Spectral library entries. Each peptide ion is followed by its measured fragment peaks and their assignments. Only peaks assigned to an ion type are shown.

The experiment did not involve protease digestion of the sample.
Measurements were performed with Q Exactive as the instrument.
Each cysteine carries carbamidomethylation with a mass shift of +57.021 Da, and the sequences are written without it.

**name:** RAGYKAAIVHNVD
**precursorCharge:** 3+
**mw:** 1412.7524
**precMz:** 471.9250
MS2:
143.0818 = 76 internal AA
186.1243 = 247 internal NV-CO
214.1187 = 102 internal NV
237.1346 = 196 internal VH
252.1093 = 408 internal HN
279.6606 = 76 b5-H2O^2+
285.1678 = 181 b3
315.1802 = 627 b6-H2O^2+
324.1853 = 568 b6^2+
350.2196 = 79 internal IVH
351.1775 = 207 internal VHN
359.7027 = 67 b7^2+
416.2458 = 164 b8^2+
420.2357 = 958 a4
448.2310 = 874 b4
467.1903 = 207 y4-NH3
484.2168 = 257 y4
534.3096 = 999 b10^2+
566.2571 = 84 y5-NH3
576.3262 = 837 b5
583.2833 = 97 y5
591.3309 = 172 b11^2+
647.3608 = 103 b6
690.4060 = 65 a7
718.3953 = 197 b7
767.4039 = 199 y7
902.5554 = 68 a9
930.5523 = 98 b9
//
ID confidence: very high